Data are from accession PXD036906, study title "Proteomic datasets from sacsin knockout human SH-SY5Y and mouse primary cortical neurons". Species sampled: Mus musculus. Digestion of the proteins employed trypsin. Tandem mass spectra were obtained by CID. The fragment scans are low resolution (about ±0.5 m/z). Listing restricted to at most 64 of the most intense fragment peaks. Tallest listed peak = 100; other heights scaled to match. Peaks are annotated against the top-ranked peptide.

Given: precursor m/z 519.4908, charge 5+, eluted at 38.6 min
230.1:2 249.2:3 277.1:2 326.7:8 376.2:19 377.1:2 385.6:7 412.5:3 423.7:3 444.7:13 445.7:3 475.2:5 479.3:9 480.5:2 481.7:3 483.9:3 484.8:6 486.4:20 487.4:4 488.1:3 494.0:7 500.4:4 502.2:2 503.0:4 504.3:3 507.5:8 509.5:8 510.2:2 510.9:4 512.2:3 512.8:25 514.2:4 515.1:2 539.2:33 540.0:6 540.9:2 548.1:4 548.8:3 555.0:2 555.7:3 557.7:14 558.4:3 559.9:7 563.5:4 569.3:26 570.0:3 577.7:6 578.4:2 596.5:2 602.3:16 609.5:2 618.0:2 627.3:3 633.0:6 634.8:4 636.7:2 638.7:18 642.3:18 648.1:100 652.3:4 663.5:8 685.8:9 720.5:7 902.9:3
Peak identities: 376.2 y1, 539.2 y2, 652.3 y3, 444.7 y5²⁺, 602.3 b3, 557.7 b8²⁺, 663.5 b10²⁺, 720.5 b11²⁺, 648.1 b15³⁺, 685.8 b16³⁺, 377.1 y1 isotope, 540.0 y2 isotope
Proposed sequence: (tmt)-DRTQIALSPNNHEVHIYK(tmt)
Probability correct: 99%
Modified residues: a TMT 6/10/11-plex tag on the N-terminus and a TMT 6/10/11-plex tag on K18
Chemical formula: C109[13C]8H187N31[15N]2O33
Theoretical neutral mass: 2592.4178 Da
Precursor error: -0.1 ppm
Intensity explained: 45%
Bonds covered: 8 of 17
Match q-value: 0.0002